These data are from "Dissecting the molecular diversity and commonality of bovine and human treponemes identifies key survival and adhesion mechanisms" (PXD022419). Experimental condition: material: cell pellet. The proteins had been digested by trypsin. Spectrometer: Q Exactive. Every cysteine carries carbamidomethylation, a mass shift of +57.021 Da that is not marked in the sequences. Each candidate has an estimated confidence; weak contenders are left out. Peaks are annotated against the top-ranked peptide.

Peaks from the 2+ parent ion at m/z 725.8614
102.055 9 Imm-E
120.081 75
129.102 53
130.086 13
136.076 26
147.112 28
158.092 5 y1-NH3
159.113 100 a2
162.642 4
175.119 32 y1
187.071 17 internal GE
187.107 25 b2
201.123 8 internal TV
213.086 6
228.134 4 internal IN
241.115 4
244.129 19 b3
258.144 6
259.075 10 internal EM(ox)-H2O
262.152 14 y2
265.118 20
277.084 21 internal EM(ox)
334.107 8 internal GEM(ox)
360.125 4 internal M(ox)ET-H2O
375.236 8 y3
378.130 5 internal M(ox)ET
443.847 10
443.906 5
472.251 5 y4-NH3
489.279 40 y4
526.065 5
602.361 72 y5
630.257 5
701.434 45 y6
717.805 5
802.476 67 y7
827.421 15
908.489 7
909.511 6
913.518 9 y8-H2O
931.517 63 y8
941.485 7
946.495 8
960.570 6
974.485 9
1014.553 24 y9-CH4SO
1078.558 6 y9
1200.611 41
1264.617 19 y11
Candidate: SVGEM(ox)ETVINLSR [highly likely, 90%]
Molecular formula: C59H103N17O23S
Theoretical neutral mass: 1449.7133 Da
Mass error: -3.5 ppm
Cleavages seen: 11 of 12